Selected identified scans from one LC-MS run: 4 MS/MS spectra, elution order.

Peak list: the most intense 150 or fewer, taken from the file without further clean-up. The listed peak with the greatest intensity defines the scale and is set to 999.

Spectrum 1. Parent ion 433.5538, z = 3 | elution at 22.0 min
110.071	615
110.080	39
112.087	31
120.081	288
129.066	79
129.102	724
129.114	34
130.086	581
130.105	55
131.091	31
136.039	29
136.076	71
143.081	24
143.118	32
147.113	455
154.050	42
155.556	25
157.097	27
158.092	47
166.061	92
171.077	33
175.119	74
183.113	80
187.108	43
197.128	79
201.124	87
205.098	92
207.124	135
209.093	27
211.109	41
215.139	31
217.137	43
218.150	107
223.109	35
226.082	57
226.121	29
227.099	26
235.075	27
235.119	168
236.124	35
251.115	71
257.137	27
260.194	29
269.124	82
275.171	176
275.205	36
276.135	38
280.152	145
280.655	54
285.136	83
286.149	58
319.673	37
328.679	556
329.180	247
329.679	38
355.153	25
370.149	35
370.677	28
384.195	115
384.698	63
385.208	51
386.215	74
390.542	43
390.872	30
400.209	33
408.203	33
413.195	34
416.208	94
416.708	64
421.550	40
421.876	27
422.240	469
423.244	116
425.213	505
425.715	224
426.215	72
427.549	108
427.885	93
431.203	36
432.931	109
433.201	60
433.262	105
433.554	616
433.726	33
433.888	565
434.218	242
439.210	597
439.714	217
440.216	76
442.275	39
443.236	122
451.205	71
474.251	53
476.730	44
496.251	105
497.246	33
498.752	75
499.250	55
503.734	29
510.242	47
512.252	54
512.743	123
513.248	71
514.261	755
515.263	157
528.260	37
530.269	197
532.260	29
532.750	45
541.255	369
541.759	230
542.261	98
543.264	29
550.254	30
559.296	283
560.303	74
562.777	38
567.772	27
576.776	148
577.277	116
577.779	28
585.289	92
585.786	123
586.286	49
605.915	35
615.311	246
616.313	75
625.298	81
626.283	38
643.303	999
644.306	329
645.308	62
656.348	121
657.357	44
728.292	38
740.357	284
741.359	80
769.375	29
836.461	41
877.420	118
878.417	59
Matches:
* ERLDEPHFGAK (0.99)
Formula: C57H87N17O18 | Residues whose order the peaks leave open: L3-D4
Identified fragments: 110.071 (immonium H) | 112.087 (immonium R-NH3) | 120.081 (immonium F) | 129.066 (int(GA)) | 129.102 (y1-H2O) | 129.114 (immonium R) | 130.086 (y1-NH3) | 130.105 (y1-H2O isotope) | 131.091 (y1-NH3 isotope) | 147.113 (y1) | 201.124 (y2-NH3) | 205.098 (int(FG)) | 207.124 (int(PH-CO)) | 218.150 (y2) | 235.119 (int(PH)) | 236.124 (int(PH) isotope) | 257.137 (int(HF-CO)) | 269.124 (b2-NH3) | 275.171 (y3) | 276.135 (int(FGA)) | 280.152 (y5++) | 280.655 (y5++ isotope) | 285.136 (int(HF)) | 286.149 (b2) | 328.679 (y6++) | 329.180 (y6++ isotope) | 329.679 (y6++ 2nd isotope) | 370.677 (b6++) | 384.195 (y7-H2O++) | 384.698 (y7-H2O++ isotope) | 390.542 (y10+++) | 413.195 (int(HFGA)) | 422.240 (y4) | 423.244 (y4 isotope) | 427.549 (parent-H2O+++) | 427.885 (parent-H2O+++ isotope) | 433.554 (parent+++) | 433.888 (parent+++ isotope) | 439.210 (b7++) | 439.714 (b7++ isotope) | 440.216 (b7++ 2nd isotope) | 496.251 (b4-H2O) | 503.734 (b8-H2O++) | 510.242 (int(PHFGA)) | 512.743 (b8++) | 513.248 (b8++ isotope) | 514.261 (b4) | 515.263 (b4 isotope) | 532.750 (b9-NH3++) | 541.255 (b9++) | 541.759 (b9++ isotope) | 542.261 (b9++ 2nd isotope) | 559.296 (y5) | 560.303 (y5 isotope) | 567.772 (b10-H2O++) | 576.776 (b10++) | 577.277 (b10++ isotope) | 577.779 (b10++ 2nd isotope) | 615.311 (a5) | 616.313 (a5 isotope) | 625.298 (b5-H2O) | 626.283 (b5-NH3) | 643.303 (b5) | 644.306 (b5 isotope) | 645.308 (b5 2nd isotope) | 656.348 (y6) | 657.357 (y6 isotope) | 740.357 (b6) | 741.359 (b6 isotope) | 877.420 (b7) | 878.417 (b7 isotope)

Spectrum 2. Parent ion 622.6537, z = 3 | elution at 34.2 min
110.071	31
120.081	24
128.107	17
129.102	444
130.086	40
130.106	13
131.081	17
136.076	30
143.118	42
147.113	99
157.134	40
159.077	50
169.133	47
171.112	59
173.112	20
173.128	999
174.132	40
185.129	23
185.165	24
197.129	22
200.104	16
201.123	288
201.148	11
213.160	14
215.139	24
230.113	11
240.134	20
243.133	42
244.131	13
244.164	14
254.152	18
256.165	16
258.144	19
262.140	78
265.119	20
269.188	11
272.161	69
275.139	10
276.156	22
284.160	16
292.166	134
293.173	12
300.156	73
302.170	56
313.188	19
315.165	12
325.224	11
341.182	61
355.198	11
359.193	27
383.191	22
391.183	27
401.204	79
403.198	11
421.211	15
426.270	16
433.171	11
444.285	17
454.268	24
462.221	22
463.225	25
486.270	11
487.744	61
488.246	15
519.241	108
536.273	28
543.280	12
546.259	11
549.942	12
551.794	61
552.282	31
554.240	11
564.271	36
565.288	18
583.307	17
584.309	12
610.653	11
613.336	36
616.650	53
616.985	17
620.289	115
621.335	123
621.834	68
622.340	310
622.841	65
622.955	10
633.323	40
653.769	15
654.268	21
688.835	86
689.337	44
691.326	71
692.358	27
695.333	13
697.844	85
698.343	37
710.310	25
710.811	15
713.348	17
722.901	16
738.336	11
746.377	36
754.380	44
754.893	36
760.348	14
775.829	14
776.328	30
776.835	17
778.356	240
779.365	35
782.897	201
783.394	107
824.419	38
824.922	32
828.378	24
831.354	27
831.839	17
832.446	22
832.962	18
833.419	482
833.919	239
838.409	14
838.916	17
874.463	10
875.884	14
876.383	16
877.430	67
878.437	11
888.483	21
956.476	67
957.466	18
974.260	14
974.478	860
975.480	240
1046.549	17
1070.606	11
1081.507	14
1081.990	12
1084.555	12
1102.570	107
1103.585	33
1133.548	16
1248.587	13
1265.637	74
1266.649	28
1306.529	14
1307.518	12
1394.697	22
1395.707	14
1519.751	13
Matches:
* SLTGIEYKPVSATGAEDK (0.99)
Formula: C81H132N20O30 | Residues whose order the peaks leave open: S1-L2
Identified fragments: 129.102 (y1-H2O) | 130.086 (y1-NH3) | 130.106 (y1-H2O isotope) | 131.081 (int(TG-CO)) | 136.076 (immonium Y) | 143.118 (int(GI-CO)) | 147.113 (y1) | 159.077 (int(TG)) | 169.133 (int(PV-CO)) | 171.112 (int(GI)) | 173.128 (a2) | 174.132 (a2 isotope) | 197.129 (int(PV)) | 201.123 (b2) | 215.139 (int(LT)) | 230.113 (int(ATG)) | 240.134 (int(VSA-H2O)) | 243.133 (int(IE)) | 244.131 (y2-H2O) | 254.152 (int(LTG-H2O)) | 258.144 (int(VSA)) | 262.140 (y2) | 272.161 (int(LTG)) | 284.160 (b3-H2O) | 292.166 (int(YK)) | 300.156 (int(GIE)) | 302.170 (b3) | 325.224 (int(KPV)) | 341.182 (b4-H2O) | 355.198 (int(PVSA)) | 359.193 (b4) | 391.183 (y3) | 401.204 (int(TGIE)) | 403.198 (int(EYK-H2O)) | 421.211 (int(EYK)) | 454.268 (b5-H2O) | 462.221 (y4) | 486.270 (b9-H2O++) | 487.744 (y10++) | 488.246 (y10++ isotope) | 519.241 (y5) | 543.280 (y11-NH3++) | 551.794 (y11++) | 583.307 (b6-H2O) | 584.309 (b6-H2O isotope) | 616.650 (parent-H2O+++) | 616.985 (parent-H2O+++ isotope) | 620.289 (y6) | 633.323 (y12++) | 688.835 (y13-H2O++) | 689.337 (y13-H2O++ isotope) | 691.326 (y7) | 697.844 (y13++) | 698.343 (y13++ isotope) | 746.377 (b7-H2O) | 754.380 (y14++) | 760.348 (y8-H2O) | 778.356 (y8) | 779.365 (y8 isotope) | 782.897 (y15++) | 783.394 (y15++ isotope) | 824.419 (y16-H2O++) | 824.922 (y16-H2O++ isotope) | 833.419 (y16++) | 833.919 (y16++ isotope) | 874.463 (b8-H2O) | 877.430 (y9) | 878.437 (y9 isotope) | 956.476 (y10-H2O) | 974.478 (y10) | 975.480 (y10 isotope) | 1084.555 (y11-H2O) | 1102.570 (y11) | 1265.637 (y12) | 1266.649 (y12 isotope)

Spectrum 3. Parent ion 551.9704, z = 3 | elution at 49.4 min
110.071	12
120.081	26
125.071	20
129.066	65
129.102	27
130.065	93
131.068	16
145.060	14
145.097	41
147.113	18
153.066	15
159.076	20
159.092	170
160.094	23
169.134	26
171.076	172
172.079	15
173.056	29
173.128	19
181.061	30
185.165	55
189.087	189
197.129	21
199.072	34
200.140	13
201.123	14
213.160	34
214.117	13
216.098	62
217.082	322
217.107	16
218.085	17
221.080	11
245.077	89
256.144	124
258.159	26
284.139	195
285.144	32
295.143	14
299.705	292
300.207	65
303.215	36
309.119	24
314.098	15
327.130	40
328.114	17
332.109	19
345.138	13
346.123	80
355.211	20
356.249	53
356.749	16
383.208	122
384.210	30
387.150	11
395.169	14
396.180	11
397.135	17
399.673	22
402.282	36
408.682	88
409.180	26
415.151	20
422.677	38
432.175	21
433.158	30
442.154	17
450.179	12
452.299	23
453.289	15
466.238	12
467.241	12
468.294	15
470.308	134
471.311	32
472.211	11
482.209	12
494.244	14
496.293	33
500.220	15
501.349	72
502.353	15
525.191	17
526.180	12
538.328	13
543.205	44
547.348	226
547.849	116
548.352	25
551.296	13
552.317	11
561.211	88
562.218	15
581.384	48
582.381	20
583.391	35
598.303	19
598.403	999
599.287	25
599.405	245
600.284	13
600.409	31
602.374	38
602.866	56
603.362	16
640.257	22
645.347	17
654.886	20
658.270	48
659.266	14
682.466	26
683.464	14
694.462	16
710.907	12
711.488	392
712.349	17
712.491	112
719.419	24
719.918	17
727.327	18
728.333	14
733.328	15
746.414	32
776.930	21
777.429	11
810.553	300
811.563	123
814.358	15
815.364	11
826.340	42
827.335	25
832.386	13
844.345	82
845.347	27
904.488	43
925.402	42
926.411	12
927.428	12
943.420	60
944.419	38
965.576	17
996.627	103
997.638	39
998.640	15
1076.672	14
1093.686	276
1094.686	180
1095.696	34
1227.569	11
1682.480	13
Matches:
* TDESQPWVLPVVRK (0.99)
Formula: C75H120N20O22 | Residues whose order the peaks leave open: none
Identified fragments: 129.102 (y1-H2O) | 147.113 (y1) | 159.092 (immonium W) | 160.094 (immonium W isotope) | 169.134 (int(PV-CO)) | 185.165 (int(VL-CO)) | 189.087 (a2) | 197.129 (int(PV)) | 199.072 (b2-H2O) | 213.160 (int(VL)) | 216.098 (int(SQ)) | 217.082 (b2) | 218.085 (b2 isotope) | 245.077 (int(DE)) | 256.144 (int(PW-CO)) | 284.139 (int(PW)) | 285.144 (int(PW) isotope) | 299.705 (y5++) | 300.207 (y5++ isotope) | 303.215 (y2) | 314.098 (int(DES-H2O)) | 327.130 (int(ESQ-H2O)) | 328.114 (b3-H2O) | 332.109 (int(DES)) | 345.138 (int(ESQ)) | 346.123 (b3) | 356.249 (y6++) | 356.749 (y6++ isotope) | 383.208 (int(PWV)) | 384.210 (int(PWV) isotope) | 402.282 (y3) | 415.151 (b4-H2O) | 433.158 (b4) | 452.299 (int(PVVR)) | 496.293 (int(PWVL)) | 501.349 (y4) | 502.353 (y4 isotope) | 543.205 (b5-H2O) | 547.348 (y9++) | 547.849 (y9++ isotope) | 548.352 (y9++ 2nd isotope) | 561.211 (b5) | 562.218 (b5 isotope) | 581.384 (y5-NH3) | 598.403 (y5) | 599.405 (y5 isotope) | 600.409 (y5 2nd isotope) | 602.866 (y10-NH3++) | 603.362 (y10-NH3++ isotope) | 640.257 (b6-H2O) | 654.886 (y11++) | 658.270 (b6) | 694.462 (y6-NH3) | 710.907 (y12-NH3++) | 711.488 (y6) | 712.491 (y6 isotope) | 719.419 (y12++) | 719.918 (y12++ isotope) | 776.930 (y13++) | 777.429 (y13++ isotope) | 810.553 (y7) | 811.563 (y7 isotope) | 826.340 (b7-H2O) | 844.345 (b7) | 845.347 (b7 isotope) | 925.402 (b8-H2O) | 926.411 (b8-H2O isotope) | 943.420 (b8) | 944.419 (b8 isotope) | 996.627 (y8) | 997.638 (y8 isotope) | 998.640 (y8 2nd isotope) | 1076.672 (y9-NH3) | 1093.686 (y9) | 1094.686 (y9 isotope) | 1095.696 (y9 2nd isotope)

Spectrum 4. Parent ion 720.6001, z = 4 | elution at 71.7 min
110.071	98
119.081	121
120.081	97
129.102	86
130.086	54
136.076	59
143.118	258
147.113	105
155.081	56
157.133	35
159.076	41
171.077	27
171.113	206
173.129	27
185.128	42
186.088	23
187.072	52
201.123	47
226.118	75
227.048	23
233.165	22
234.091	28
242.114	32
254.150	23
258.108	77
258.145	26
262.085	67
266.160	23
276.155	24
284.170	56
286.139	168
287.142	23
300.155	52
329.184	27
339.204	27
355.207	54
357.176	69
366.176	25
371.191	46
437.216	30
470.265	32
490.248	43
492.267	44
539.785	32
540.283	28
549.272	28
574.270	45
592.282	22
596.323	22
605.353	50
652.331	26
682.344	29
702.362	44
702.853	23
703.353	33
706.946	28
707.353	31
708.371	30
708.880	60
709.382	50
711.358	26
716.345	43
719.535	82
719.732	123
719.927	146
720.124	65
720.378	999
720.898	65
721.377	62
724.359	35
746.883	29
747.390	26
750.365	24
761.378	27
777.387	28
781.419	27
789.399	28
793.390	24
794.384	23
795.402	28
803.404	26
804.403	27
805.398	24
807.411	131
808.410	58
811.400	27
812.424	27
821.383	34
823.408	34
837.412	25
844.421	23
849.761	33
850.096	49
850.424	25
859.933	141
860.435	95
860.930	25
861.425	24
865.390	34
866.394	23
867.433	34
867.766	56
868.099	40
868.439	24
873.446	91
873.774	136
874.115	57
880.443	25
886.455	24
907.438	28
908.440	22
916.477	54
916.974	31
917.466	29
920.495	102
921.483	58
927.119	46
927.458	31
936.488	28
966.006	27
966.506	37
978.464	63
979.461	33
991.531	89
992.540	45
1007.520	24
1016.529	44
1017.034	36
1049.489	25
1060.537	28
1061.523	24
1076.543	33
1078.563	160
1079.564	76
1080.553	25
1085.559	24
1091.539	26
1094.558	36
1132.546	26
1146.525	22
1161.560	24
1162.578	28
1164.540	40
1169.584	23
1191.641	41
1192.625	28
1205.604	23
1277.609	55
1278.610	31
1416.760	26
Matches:
* TC[+57.0215]AYTNHTVLPEALERWPVSMFEK (0.99)
Formula: C129H195N33O38S2 | Residues whose order the peaks leave open: T1-C2, T5-H7, L14-W17, P18-F22
Identified fragments: 110.071 (immonium H) | 120.081 (immonium F) | 129.102 (y1-H2O) | 130.086 (y1-NH3) | 136.076 (immonium Y) | 147.113 (y1) | 234.091 (a2) | 258.145 (y2-H2O) | 262.085 (b2) | 276.155 (y2) | 702.362 (y11-H2O++) | 702.853 (y11-NH3++) | 703.353 (y11-NH3++ isotope) | 711.358 (y11++) | 716.345 (parent-NH3++++) | 746.883 (y12++) | 747.390 (y12++ isotope) | 795.402 (y20+++) | 811.400 (y13++) | 837.412 (y7) | 849.761 (y21+++) | 850.096 (y21+++ isotope) | 850.424 (y21+++ 2nd isotope) | 859.933 (y14++) | 860.435 (y14++ isotope) | 860.930 (y14++ 2nd isotope) | 861.425 (y14++ 3rd isotope) | 873.446 (y22+++) | 873.774 (y22+++ isotope) | 874.115 (y22+++ 2nd isotope) | 916.477 (y15++) | 916.974 (y15++ isotope) | 966.006 (y16++) | 966.506 (y16++ isotope) | 1007.520 (y17-H2O++) | 1016.529 (y17++) | 1017.034 (y17++ isotope) | 1061.523 (b18-H2O++) | 1076.543 (y18-NH3++) | 1162.578 (y9-NH3)

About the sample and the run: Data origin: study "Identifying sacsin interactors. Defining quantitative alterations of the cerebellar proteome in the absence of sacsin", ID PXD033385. Species in the dataset: Homo sapiens and Mus musculus. The study asks what sacsin, the protein lost in the neurodegenerative ataxia ARSACS, does in neurons. Endogenous sacsin was immunoprecipitated from SH-SY5Y cells differentiated into neurons, with SACS knockout cells as the negative control, to find its interactors. Label-free proteomics compared cerebella of 5-month-old Sacs knockout and wild-type mice (3 each, each injected twice). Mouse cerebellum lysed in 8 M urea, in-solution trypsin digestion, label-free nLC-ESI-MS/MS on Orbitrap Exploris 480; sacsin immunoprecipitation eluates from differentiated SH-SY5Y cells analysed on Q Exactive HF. Recorded for this sample: strain: C57BL/6; material: cerebellum; genotype: wild type; extract: whole tissue lysate (8 M urea); method: Orbitrap Exploris 480. The digest was prepared with trypsin. Fragmentation | HCD.